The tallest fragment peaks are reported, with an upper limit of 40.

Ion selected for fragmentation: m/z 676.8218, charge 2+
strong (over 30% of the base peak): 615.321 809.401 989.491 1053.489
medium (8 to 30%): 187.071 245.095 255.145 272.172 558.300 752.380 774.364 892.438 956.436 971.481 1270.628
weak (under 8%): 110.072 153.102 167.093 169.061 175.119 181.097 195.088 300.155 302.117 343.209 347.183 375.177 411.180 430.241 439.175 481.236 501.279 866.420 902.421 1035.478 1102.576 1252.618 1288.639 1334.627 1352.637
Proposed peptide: EGLPM[+15.9949]GHGGASAPR
Est. probability: 99%
Modified residues: oxidation on M5
Molecular formula: C55H89N19O19S
Calculated mass: 1351.6303 Da
Matched peaks:
mz,ion
175.119,y1
272.172,y2
343.209,y3
430.241,y4
501.279,y5
558.300,y6
615.321,y7
752.380,y8
809.401,y9
956.436,y10
1053.489,y11
187.071,b2
300.155,b3
255.145,y2-NH3
892.438,y10-CH4SO
989.491,y11-CH4SO
1035.478,y11-H2O
1102.576,y12-CH4SO
169.061,b2-H2O
1352.637,p
167.093,int. GH-CO
195.088,int. GH
245.095,int. PM[+15.9949]
302.117,int. PM[+15.9949]G
439.175,int. PM[+15.9949]GH
110.072,imm H

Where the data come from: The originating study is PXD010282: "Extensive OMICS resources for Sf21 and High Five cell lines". The study covers Spodoptera frugiperda and Trichoplusia ni. Sample conditions: strain: Sf21; material: cells; extract: tryptic peptides, high pH reversed-phase prefractionated; method: MaxQuant Andromeda peak list, HCD FTMS. Digestion was done with trypsin. Peaks come from MaxQuant's processed lists, in which most multiply charged fragments are given as 1+.